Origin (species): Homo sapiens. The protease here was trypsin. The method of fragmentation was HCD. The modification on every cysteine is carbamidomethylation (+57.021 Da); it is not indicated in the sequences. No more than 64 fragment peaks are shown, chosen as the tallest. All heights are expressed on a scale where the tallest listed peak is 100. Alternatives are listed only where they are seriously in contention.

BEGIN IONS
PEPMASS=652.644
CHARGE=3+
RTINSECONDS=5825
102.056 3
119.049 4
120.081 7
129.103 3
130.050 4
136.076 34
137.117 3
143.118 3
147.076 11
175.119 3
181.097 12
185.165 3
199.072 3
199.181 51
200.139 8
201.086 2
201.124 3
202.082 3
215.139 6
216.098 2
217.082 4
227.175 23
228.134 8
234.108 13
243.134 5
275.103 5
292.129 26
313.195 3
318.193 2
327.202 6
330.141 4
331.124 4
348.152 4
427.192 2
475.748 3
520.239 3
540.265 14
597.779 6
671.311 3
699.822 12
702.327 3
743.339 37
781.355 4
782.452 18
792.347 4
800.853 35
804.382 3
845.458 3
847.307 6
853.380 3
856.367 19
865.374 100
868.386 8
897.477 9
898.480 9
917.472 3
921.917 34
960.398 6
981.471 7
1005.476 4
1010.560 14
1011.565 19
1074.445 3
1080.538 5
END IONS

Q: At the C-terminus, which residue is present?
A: Arginine (R).

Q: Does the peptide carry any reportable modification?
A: No, none to report.

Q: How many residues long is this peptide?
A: 16 residues long.

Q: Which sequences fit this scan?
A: ILEDSGFDEQQEFRSR
Conf.: secure

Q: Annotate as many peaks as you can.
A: {"865.374": "y14²⁺", "199.181": "a2", "743.339": "y12²⁺", "800.853": "y13²⁺", "921.917": "y15²⁺", "292.129": "internal-SGF", "227.175": "b2", "856.367": "y14-H2O²⁺", "540.265": "y8²⁺", "699.822": "y11²⁺", "120.081": "Imm-F", "215.139": "internal-LE-CO", "597.779": "y9²⁺", "243.134": "internal-LE", "792.347": "y13-NH3²⁺", "102.056": "Imm-E", "175.119": "y1", "475.748": "y7²⁺", "671.311": "y10²⁺"}

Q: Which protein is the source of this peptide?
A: TBC1 domain family member 4 (TBC1D4, O60343), residues 300 to 315.